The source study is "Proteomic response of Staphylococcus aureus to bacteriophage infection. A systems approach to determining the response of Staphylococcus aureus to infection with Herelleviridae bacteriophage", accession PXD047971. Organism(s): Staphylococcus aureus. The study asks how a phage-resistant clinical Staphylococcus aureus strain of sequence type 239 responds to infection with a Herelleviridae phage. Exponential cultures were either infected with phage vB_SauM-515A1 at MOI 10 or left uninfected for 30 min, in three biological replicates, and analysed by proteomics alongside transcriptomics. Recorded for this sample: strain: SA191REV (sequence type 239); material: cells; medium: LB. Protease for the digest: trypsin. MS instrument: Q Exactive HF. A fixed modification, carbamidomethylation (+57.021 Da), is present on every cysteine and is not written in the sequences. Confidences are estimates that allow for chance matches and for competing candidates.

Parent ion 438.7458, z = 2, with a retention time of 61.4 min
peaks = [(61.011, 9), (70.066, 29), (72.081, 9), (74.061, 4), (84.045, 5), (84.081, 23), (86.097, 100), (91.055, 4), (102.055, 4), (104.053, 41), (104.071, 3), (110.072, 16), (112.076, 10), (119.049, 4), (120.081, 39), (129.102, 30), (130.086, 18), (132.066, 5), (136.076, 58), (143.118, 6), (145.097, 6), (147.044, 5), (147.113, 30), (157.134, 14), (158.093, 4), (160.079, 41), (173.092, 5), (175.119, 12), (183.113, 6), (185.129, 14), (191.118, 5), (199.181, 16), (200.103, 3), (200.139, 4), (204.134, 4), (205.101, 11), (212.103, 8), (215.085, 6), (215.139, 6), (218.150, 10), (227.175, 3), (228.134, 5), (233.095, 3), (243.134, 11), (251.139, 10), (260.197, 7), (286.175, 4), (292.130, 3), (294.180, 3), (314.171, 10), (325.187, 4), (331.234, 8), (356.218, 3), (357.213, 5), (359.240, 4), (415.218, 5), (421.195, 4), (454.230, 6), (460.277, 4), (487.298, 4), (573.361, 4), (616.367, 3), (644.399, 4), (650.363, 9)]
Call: MTALELAK (prob. 99%)
Mods: none; Elemental formula: C38H69N9O12S; Monoisotopic mass: 875.4786 Da; Precursor mass error: -1.8 ppm; Share of listed intensity explained: 44%; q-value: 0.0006; Measured neutral mass: 875.477 Da; Residues whose order the peaks leave open: M1-T2
Assigned peaks: 86.097 (imm(L/I)), 104.053 (imm(M)), 147.113 (y1), 129.102 (y1-18), 84.081 (imm(K-17)), 130.086 (y1-17), 205.101 (a2), 218.150 (y2), 314.171 (internal ALE), 331.234 (y3), 215.085 (b2-18), 415.218 (internal TALE), 84.045 (imm(E-18)), 573.361 (y5), 74.061 (imm(T)), 644.399 (y6), 102.055 (imm(E)), 200.139 (y2-18), 286.175 (internal TAL), 460.277 (y4), 233.095 (b2), 356.218 (internal LEL)